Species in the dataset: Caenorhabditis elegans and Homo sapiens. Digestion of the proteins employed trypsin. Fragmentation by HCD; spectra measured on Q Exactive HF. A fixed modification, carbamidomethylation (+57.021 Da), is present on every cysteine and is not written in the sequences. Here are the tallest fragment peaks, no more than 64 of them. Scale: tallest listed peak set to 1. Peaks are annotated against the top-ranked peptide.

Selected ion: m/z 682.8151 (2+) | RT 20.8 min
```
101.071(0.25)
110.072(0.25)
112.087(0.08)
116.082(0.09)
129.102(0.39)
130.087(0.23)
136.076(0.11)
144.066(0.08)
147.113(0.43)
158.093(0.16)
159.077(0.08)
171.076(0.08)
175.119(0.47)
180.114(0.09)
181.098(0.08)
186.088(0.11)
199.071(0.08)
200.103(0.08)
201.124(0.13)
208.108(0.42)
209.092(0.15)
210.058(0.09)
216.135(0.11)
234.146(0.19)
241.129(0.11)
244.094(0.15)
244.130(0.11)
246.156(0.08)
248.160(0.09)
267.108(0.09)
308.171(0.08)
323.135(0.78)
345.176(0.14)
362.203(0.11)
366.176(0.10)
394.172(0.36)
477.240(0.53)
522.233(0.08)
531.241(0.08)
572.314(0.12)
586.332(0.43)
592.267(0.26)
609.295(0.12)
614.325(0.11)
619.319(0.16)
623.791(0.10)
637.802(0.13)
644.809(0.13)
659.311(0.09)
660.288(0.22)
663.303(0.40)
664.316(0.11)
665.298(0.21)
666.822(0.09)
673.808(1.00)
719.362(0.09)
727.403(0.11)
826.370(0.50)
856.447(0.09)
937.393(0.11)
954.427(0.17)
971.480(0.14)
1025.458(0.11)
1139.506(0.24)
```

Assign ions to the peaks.
175.119 y1 +R; 477.240 y4 +SQS; 592.267 y5 +D; 663.303 y6 +A; 826.370 y7 +Y; 954.427 y8 +Q; 1025.458 y9 +A; 1139.506 y10 +N; 158.093 y1-NH3; 937.393 y8-NH3; 208.108 b2-H2O; 209.092 b2-NH3; 323.135 b3-NH3; 394.172 b4-NH3; 522.233 b5-NH3; 101.071 a1; 673.808 precursor-H2O^2+; 186.088 int(NA); 200.103 int(AQ); 112.087 Imm-R-NH3; 136.076 Imm-Y

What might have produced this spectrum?
QPNAQYADSQSR
Chance of being right: 0.99

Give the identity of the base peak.
The annotation at m/z 673.808 is precursor-H2O^2+, which stands for the whole peptide after loss of water.